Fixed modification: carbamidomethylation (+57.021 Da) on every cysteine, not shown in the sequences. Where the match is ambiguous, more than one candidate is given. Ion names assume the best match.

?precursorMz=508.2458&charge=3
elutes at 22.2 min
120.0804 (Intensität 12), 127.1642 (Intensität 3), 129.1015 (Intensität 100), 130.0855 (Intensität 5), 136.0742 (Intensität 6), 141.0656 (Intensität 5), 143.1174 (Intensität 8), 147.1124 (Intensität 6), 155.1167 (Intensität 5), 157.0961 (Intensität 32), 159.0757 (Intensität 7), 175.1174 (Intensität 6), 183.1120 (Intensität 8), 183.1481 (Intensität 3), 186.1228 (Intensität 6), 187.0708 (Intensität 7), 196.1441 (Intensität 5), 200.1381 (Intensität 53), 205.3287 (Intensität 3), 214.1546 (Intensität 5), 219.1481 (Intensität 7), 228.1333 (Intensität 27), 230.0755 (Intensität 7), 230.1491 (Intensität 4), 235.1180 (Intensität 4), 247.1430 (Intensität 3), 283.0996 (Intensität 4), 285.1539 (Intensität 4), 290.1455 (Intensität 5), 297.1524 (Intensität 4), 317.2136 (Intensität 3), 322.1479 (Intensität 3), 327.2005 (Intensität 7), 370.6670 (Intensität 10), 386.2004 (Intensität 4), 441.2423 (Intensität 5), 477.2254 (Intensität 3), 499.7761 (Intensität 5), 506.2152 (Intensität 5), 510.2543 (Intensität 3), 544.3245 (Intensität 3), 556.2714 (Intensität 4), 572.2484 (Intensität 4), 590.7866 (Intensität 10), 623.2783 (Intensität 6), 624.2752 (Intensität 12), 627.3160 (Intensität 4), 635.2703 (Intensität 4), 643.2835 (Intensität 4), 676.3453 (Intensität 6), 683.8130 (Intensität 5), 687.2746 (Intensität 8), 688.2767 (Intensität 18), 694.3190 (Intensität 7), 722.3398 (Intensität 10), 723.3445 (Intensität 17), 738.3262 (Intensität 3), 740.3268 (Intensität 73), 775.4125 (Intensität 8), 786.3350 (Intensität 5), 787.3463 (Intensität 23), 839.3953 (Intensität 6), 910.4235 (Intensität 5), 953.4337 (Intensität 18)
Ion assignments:
175.1174 y1
290.1455 y2
506.2152 y4
643.2835 y5
322.1479 y5^2
740.3268 y6
370.6670 y6^2
839.3953 y7
953.4337 y8
477.2254 y8^2
590.7866 y11^2
683.8130 y13^2
157.0961 b2
228.1333 b3
129.1015 a2
200.1381 a3
159.0757 internal AD-CO
187.0708 internal AD
230.0755 internal DGG
235.1180 internal PH
285.1539 internal GIN
327.2005 internal INV
Peptide call: GVADGGINVPHSES(fo)R, 80%; or GVADGGINVPHS(fo)ESR, 5%
Positional isomers that this scan does not fully resolve.
From protein: Large ribosomal subunit protein uL18 (rpl-5, P49405)
Measured neutral mass: 1521.716 Da

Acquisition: organism=Caenorhabditis elegans. Conditions of this sample: material: embryos; treatment: heat stress (26 °C); extract: GFP-Trap immunoprecipitation. Cleaved with trypsin. Run on Orbitrap Exploris 480, fragmented with HCD.